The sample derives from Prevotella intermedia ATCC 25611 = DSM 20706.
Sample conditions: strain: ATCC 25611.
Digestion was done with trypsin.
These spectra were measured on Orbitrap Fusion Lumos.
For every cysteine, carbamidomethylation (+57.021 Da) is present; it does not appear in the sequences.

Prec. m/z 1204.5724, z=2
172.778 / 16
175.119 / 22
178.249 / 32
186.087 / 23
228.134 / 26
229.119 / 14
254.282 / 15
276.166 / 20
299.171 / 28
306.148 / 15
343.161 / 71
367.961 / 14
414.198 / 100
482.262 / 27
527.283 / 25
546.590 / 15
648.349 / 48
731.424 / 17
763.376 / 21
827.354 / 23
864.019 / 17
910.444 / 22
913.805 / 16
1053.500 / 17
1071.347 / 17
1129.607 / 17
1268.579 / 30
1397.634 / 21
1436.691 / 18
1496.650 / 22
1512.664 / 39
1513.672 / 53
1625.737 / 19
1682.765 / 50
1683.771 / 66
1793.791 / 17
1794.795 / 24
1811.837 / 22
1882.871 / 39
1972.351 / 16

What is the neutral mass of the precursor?
2407.130 Da, obtained as 2 × (m/z − 1.00728).

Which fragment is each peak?
414.198  b4
343.161  b3
1683.771  y14 iso1
1513.672  y12 iso1
1682.765  y14
648.349  y5
1512.664  y12
299.171  LNA internal
228.134  LN internal
527.283  b5
1794.795  y15-17 iso1
186.087  NA internal
175.119  y1
910.444  y7
763.376  y6
1397.634  y11
276.166  y2
1625.737  y13
1793.791  y15-17
1053.500  y8
229.119  b2

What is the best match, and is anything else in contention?
DLNALAQGLDENTE(me)FDMLQTR (0.90)

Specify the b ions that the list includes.
b2, b3, b4 and b5.

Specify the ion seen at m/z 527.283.
The peak at m/z 527.283 belongs to b5, i.e. the first 5 residues (DLNAL), charge 1+.